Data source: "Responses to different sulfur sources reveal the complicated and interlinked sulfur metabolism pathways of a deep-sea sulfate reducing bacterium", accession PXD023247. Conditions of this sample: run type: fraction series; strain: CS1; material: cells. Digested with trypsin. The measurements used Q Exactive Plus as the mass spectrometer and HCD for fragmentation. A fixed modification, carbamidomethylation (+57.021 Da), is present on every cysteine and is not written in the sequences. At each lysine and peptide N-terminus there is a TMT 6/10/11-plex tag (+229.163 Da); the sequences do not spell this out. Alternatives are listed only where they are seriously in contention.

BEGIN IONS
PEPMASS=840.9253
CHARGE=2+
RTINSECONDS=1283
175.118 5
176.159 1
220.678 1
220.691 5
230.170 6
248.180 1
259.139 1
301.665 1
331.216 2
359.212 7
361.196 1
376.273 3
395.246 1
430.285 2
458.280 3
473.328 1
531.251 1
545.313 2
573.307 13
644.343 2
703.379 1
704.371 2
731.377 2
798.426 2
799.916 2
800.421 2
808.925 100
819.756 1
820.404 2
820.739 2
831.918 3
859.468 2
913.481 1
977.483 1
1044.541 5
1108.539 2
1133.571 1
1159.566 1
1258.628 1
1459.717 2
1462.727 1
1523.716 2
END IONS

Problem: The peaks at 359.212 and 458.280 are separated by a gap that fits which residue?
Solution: The residue mass of valine (V) is 99.068, which matches the gap of 99.068.

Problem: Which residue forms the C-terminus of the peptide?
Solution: Arginine (R)

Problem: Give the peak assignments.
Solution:
175.118 → y1
230.170 → intact tag
259.139 → y2-NH3
331.216 → a1
359.212 → b1
430.285 → a2
458.280 → b2
531.251 → y5-NH3
545.313 → a3
573.307 → b3
644.343 → b4
703.379 → a5
704.371 → y7
731.377 → b5
808.925 → prec-CH4SO 2+
831.918 → prec-H2O 2+
913.481 → b7-CH4SO
977.483 → b7
1044.541 → y11-CH4SO
1108.539 → y11
1133.571 → b9
1159.566 → y12-CH4SO

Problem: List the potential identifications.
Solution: EVDASM[Oxidation]VGVNASTR 0.99